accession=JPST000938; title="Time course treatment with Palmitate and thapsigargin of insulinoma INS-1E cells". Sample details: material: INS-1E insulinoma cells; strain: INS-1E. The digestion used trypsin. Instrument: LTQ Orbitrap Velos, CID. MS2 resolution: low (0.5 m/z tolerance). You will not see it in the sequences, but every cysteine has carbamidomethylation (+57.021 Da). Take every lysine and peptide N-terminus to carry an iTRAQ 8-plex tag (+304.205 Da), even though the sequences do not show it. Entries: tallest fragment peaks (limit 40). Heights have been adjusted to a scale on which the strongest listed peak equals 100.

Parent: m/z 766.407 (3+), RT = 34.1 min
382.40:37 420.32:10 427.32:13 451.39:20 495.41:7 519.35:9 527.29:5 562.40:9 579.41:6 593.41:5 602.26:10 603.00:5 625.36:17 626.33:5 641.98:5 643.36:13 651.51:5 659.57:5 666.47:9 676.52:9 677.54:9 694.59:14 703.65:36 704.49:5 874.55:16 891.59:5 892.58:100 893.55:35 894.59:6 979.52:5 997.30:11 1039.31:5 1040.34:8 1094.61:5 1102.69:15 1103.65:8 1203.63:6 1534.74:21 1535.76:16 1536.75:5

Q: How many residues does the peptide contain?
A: 16 amino acid residues.

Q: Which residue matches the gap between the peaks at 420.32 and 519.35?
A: A gap of 99.03 fits valine (V), residue mass 99.07.

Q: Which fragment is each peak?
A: y1 +K at 451.39; y2 +Q at 579.41; y3 +S at 666.47; y4++ +P at 382.40; y6 +SE at 979.52; y7 +D at 1094.61; b1 +D at 420.32; b2 +V at 519.35; b4 +GT at 677.54; b7++ +SQP at 495.41; b8 +L at 1102.69; b9 +T at 1203.63; b9++ at 602.26; b12 +DSE at 1534.74; y2-NH3 at 562.40; b4-H2O at 659.57; b9-H2O++ at 593.41; b11-H2O++ or y10-H2O++ at 694.59; y10++ or b11++ at 703.65; b6-H2O or y5-H2O at 874.55; y5 or b6 at 892.58; b8 isotope at 1103.65; b12 isotope at 1535.76

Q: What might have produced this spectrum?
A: DVGTSQPLTDSEPSQK
Posterior probability: 99%
Runners-up: -